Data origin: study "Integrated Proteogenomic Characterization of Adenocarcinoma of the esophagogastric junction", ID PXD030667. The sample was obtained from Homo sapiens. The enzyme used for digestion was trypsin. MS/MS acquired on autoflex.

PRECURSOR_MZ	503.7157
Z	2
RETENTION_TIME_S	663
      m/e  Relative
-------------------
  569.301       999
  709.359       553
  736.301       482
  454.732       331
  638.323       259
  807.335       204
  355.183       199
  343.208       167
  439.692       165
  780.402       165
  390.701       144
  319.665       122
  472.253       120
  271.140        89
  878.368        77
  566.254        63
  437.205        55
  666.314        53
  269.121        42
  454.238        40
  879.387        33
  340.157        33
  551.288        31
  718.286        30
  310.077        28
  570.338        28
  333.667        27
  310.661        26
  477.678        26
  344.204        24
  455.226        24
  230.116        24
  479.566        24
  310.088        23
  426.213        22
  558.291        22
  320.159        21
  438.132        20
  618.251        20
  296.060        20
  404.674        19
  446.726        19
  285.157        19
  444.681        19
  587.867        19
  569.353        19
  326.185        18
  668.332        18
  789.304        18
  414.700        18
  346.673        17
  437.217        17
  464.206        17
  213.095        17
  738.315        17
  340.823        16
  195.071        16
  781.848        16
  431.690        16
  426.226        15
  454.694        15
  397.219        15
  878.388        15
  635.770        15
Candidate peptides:
1) GAAAS(ph)PEPAR - 99%
Theoretical neutral mass: 1005.4281 Da | Explained intensity: 84% | Backbone bonds with an ion: 6 of 9 | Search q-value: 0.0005 | Stretches of unproven order: G1-A2, P8-R10
Annotation: 569.301: y5; 709.359: y7-H3PO4; 736.301: y6; 454.732: parent-H3PO4²⁺; 638.323: y6-H3PO4; 807.335: y7; 355.183: y7-H3PO4²⁺; 343.208: y3; 439.692: y8²⁺; 780.402: y8-H3PO4; 390.701: y8-H3PO4²⁺; 319.665: y6-H3PO4²⁺; 472.253: y4; 271.140: b4; 878.368: y8; 566.254: b7-H3PO4; 454.238: y4-H2O; 340.157: b5-H3PO4; 551.288: y5-H2O; 718.286: y6-H2O; 310.077: internal AAS(ph); 455.226: y4-NH3; 438.132: b5; 285.157: y5²⁺; 326.185: y3-NH3; 437.217: b6-H3PO4; 426.226: y9-H3PO4²⁺